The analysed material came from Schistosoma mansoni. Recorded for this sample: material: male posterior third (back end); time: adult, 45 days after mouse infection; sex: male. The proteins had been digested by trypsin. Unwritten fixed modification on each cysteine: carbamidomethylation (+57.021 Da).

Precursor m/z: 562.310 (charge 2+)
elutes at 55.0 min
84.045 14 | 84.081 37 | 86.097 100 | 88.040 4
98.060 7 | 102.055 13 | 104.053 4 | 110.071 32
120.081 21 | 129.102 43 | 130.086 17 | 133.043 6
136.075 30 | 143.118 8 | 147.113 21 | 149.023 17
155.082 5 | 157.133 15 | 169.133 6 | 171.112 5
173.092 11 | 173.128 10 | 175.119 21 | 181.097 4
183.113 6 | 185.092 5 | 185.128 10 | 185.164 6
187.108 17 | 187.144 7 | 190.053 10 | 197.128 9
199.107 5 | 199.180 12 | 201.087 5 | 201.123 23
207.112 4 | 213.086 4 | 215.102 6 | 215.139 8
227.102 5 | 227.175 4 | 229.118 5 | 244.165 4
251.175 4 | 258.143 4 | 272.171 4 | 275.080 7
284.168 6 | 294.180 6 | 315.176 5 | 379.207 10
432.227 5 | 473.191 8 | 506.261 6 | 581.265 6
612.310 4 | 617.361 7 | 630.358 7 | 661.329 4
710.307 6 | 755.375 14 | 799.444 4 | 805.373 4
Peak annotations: 147.113 y1 +K; 284.168 y2 +H; 612.310 y6; 185.128 b2 +AL; 129.102 y1-H2O; 130.086 y1-NH3; 157.133 a2; 84.081 K-NH3 immonium; 86.097 L/I immonium; 88.040 D immonium; 110.071 H immonium
Possible identities:
1. ALVDIADAAHK (90%)
Mods: none
Elemental formula: C49H82N14O16
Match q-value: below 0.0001
From protein: Putative importin-beta 3 (A0A3Q0KE26)
Taxon: Schistosoma mansoni
Measured neutral mass: 1122.605 Da